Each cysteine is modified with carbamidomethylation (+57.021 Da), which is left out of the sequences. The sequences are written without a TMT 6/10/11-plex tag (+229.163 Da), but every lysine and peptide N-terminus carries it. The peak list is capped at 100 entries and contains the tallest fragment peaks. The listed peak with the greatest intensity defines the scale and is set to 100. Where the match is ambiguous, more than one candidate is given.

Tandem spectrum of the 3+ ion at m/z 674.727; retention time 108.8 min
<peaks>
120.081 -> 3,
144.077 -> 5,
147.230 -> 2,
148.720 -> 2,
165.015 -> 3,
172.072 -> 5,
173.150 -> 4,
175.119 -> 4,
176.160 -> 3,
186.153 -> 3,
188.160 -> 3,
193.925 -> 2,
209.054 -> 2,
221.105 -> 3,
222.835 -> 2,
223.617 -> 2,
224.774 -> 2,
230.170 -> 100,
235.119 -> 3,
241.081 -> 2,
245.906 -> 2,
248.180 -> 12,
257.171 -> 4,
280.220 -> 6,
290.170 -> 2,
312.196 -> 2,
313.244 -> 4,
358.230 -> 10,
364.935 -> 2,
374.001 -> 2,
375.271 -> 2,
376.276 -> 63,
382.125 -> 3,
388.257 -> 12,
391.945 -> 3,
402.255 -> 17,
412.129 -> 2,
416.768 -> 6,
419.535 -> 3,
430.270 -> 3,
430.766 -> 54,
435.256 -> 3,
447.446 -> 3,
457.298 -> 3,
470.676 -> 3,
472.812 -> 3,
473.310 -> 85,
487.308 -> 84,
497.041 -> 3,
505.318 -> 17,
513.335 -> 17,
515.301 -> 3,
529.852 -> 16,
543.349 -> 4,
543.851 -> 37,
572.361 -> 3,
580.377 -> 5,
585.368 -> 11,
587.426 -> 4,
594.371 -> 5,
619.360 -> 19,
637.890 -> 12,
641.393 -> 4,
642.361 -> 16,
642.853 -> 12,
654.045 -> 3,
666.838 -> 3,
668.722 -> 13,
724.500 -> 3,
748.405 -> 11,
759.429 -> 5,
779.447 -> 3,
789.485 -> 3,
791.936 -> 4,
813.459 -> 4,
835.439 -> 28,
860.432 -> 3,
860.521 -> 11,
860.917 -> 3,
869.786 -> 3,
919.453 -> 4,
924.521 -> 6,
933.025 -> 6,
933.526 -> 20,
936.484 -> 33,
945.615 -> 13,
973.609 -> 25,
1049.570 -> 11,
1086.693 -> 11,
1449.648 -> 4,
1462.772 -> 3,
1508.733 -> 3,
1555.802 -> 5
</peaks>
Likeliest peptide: KSEGLITSENEK
Estimated confidence: confident
Modifications: only the fixed ones | Elemental formula: C79[13C]12H155N18[15N]3O29 | Theoretical neutral mass: 2021.1613 Da | Share of listed intensity explained: 60% | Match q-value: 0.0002 | Measured neutral mass: 2021.159 Da | Residues whose order the peaks leave open: S2-E3
Assigned peaks: [(230.170, "intact tag"), (376.276, "y1"), (402.255, "b3++"), (430.766, "b4++"), (487.308, "b5++"), (505.318, "y2"), (543.851, "b6++"), (585.368, "b7-H2O++"), (587.426, "b1"), (594.371, "b7++"), (619.360, "y3"), (637.890, "b8++"), (668.722, "prec-H2O+++"), (748.405, "y4"), (759.429, "b10++"), (835.439, "y5"), (860.521, "b4"), (919.453, "y6-NH3"), (936.484, "y6"), (945.615, "a5"), (973.609, "b5"), (1049.570, "y7"), (1086.693, "b6")]

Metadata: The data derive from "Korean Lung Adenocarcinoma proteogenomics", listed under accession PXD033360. This one is from Homo sapiens. The sample: material: lung tissue; clinical group: never-smoker lung adenocarcinoma without EGFR or ALK alteration; extract: tryptic peptides, high-pH reversed-phase fraction, global proteome; fraction: 17. Protein cleavage by trypsin. Spectra from Q Exactive, fragmentation method HCD.